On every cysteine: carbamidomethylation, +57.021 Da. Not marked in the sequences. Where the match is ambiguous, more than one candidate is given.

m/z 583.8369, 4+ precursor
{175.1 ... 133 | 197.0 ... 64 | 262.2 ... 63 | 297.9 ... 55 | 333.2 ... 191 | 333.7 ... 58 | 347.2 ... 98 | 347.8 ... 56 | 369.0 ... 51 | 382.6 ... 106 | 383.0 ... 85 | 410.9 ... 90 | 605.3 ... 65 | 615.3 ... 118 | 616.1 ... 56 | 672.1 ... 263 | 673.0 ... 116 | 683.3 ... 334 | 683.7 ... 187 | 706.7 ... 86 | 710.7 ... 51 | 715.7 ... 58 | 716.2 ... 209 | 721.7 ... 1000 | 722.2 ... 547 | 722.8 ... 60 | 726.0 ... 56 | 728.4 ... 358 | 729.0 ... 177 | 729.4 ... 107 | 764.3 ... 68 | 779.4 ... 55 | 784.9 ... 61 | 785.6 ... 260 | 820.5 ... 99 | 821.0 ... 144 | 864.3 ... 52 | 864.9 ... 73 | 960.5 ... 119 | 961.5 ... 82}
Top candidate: GLN[Deamidated]GRGHALLILRPEELGFLR
ID confidence: probable, 85%
Mods: deamidation on N3
Elemental formula: C105H174N32O28
Calculated monoisotopic mass: 2331.3175 Da
Bond coverage: 10 of 20
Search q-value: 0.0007
Protein match: ATP-dependent RNA helicase DDX18 (DDX18, Q9NVP1)
Location: 519-539
Precursor neutral mass: 2331.318 Da
Order not shown by the fragments: G1-L2, G4-H7, L12-R13, P14-E16, L17-L20
Labelled peaks:
{175.1 ... 133 [y1] | 197.0 ... 64 [?] | 262.2 ... 63 [?] | 297.9 ... 55 [?] | 333.2 ... 191 [?] | 333.7 ... 58 [?] | 347.2 ... 98 [b7++] | 347.8 ... 56 [?] | 369.0 ... 51 [?] | 382.6 ... 106 [b8++] | 383.0 ... 85 [?] | 410.9 ... 90 [y10+++] | 605.3 ... 65 [y5] | 615.3 ... 118 [y10++] | 616.1 ... 56 [?] | 672.1 ... 263 [y11++] | 673.0 ... 116 [?] | 683.3 ... 334 [y18+++] | 683.7 ... 187 [?] | 706.7 ... 86 [?] | 710.7 ... 51 [?] | 715.7 ... 58 [?] | 716.2 ... 209 [?] | 721.7 ... 1000 [y19+++] | 722.2 ... 547 [?] | 722.8 ... 60 [?] | 726.0 ... 56 [?] | 728.4 ... 358 [y12++] | 729.0 ... 177 [?] | 729.4 ... 107 [?] | 764.3 ... 68 [b8] | 779.4 ... 55 [?] | 784.9 ... 61 [y13++] | 785.6 ... 260 [?] | 820.5 ... 99 [y14++] | 821.0 ... 144 [?] | 864.3 ... 52 [b16++] | 864.9 ... 73 [?] | 960.5 ... 119 [y8] | 961.5 ... 82 [y8 isotope]}

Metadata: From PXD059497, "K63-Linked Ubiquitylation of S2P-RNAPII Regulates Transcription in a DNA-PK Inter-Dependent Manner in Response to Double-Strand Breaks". The sample was taken from Homo sapiens. Sample conditions: strain: U2OS; material: cell lysate immunoprecipitate; treatment: neocarzinostatin; time: 2 h; antibody: S2P-RNAPII; extract: immunoprecipitation, on-bead digestion. The digesting enzyme was trypsin. Setup: Orbitrap Fusion Lumos, HCD. Fragments were measured at unit resolution, so match them within 0.5 m/z.